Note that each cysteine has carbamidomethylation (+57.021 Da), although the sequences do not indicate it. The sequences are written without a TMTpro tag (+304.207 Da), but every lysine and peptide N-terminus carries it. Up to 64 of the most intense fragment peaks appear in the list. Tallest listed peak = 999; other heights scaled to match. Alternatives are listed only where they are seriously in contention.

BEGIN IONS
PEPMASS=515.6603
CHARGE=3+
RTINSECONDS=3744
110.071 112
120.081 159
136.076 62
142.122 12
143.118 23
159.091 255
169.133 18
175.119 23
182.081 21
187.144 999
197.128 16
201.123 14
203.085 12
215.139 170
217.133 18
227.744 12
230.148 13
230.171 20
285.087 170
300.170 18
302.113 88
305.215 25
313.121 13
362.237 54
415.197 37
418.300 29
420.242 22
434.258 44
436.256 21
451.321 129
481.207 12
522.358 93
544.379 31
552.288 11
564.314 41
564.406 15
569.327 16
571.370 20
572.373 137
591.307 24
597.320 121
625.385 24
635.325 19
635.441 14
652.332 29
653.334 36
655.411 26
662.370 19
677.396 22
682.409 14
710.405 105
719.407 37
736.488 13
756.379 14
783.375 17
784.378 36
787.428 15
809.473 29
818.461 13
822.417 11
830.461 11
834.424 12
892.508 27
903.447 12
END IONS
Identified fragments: y1 +K = 451.321, y2 +A = 522.358, y3 +L = 635.441, y4 +T = 736.488, b1 +E = 434.258, b2 +Y = 597.320, b3 +L = 710.405, b4 +V = 809.473, b5-H2O = 892.508, a2 = 569.327, a3 = 682.409, imm(Y) = 136.076, whole tag = 305.215
Candidate: EYLVTLAK
Confidence in the match: 90%
Lower-ranked matches: none
Organism: Homo sapiens | Observed mass: 1543.959 Da

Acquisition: The specimen is from Homo sapiens. The sample was digested using trypsin. The technique used to fragment the peptides was HCD.